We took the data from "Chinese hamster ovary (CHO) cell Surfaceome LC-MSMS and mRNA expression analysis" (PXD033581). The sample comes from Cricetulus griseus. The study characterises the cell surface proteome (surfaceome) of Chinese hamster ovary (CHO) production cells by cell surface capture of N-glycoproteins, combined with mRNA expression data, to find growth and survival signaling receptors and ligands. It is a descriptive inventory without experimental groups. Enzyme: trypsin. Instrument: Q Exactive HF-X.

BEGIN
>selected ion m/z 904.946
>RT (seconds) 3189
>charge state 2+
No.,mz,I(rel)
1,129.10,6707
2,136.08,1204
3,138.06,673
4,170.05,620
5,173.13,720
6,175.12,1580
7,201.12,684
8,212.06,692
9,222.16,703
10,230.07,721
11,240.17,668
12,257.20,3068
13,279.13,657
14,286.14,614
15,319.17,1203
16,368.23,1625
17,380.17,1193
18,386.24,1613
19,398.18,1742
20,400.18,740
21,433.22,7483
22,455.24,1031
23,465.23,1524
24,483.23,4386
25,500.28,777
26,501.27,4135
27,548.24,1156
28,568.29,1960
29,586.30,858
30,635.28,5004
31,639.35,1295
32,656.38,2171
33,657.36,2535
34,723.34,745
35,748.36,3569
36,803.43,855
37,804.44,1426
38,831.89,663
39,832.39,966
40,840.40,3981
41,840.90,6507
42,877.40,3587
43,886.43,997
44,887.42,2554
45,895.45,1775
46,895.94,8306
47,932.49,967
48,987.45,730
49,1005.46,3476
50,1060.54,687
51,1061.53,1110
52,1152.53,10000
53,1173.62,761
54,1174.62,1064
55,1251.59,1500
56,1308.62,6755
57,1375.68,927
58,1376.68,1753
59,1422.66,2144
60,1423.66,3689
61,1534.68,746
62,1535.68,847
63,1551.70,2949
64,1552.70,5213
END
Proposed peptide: KKEN(deam)GVFQEISN(deam)NSGR
Confidence: high
Next best: KKENGVFQEISN(deam)NSGR at M+1 [very low]
Theoretical neutral mass: 1807.8701 Da; Explained intensity: 66%; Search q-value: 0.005; Neutral mass: 1807.877 Da
Peaks accounted for, taking the likeliest candidate: 173.13 = int. IS-CO | 175.12 = y1 | 201.12 = int. IS | 240.17 = b2-NH3 | 257.20 = b2 | 319.17 = y3 | 368.23 = b3-H2O | 386.24 = b3 | 433.22 = y4 | 501.27 = b4 | 548.24 = y5 | 635.28 = y6 | 639.35 = b6-H2O | 657.36 = b6 | 748.36 = y7 | 831.89 = y15-H2O 2+ | 832.39 = y15-NH3 2+ | 840.90 = y15 2+ | 877.40 = y8 | 895.94 = parent-H2O 2+ | 932.49 = b8 | 987.45 = y9-H2O | 1005.46 = y9 | 1061.53 = b9 | 1152.53 = y10 | 1174.62 = b10 | 1251.59 = y11 | 1308.62 = y12 | 1376.68 = b12 | 1423.66 = y13 | 1534.68 = y14-H2O | 1535.68 = y14-H2O M+1 | 1552.70 = y14